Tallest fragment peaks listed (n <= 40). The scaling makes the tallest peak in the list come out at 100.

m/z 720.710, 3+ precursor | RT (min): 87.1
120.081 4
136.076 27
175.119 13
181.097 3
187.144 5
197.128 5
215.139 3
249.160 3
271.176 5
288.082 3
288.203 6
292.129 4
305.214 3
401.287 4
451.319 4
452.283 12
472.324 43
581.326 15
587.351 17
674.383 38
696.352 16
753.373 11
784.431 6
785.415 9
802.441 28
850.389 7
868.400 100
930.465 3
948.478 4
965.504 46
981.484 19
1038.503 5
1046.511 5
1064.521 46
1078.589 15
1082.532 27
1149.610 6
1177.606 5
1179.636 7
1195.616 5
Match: [TMTpro]-FEDGDLTLYQSN[Deamidated]AILR
Certainty: high
PTMs: a TMTpro tag on the N-terminus and deamidation on N12
Chemical formula: C90[13C]7H151N21[15N]2O32
Calculated monoisotopic mass: 2159.1071 Da
Explained intensity: 95%
Cleavages seen: 15 of 15
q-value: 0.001
Neutral mass: 2159.108 Da
Residues whose order the peaks leave open: none
What each peak is:
m/z 120.081: imm(F)
m/z 136.076: imm(Y)
m/z 175.119: y1
m/z 187.144: int. LT-CO
m/z 197.128: int. LT-H2O
m/z 215.139: int. LT
m/z 271.176: y2-NH3
m/z 288.082: int. DGD
m/z 288.203: y2
m/z 292.129: int. YQ
m/z 305.214: cleaved tag
m/z 401.287: y3
m/z 452.283: b1
m/z 472.324: y4
m/z 581.326: b2
m/z 587.351: y5
m/z 674.383: y6
m/z 696.352: b3
m/z 753.373: b4
m/z 784.431: y7-H2O
m/z 785.415: y7-NH3
m/z 802.441: y7
m/z 850.389: b5-H2O
m/z 868.400: b5
m/z 948.478: y8-NH3
m/z 965.504: y8
m/z 981.484: b6
m/z 1064.521: b7-H2O
m/z 1078.589: y9
m/z 1082.532: b7
m/z 1177.606: b8-H2O
m/z 1179.636: y10
m/z 1195.616: b8

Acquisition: Sample organism: Rattus norvegicus. The sample: material: hippocampus; time: aged (70 weeks old at start); tmt mix: ethanol gavage and water gavage rats; fraction: 17. enzyme=trypsin. Mass spectrometer: Q Exactive HF.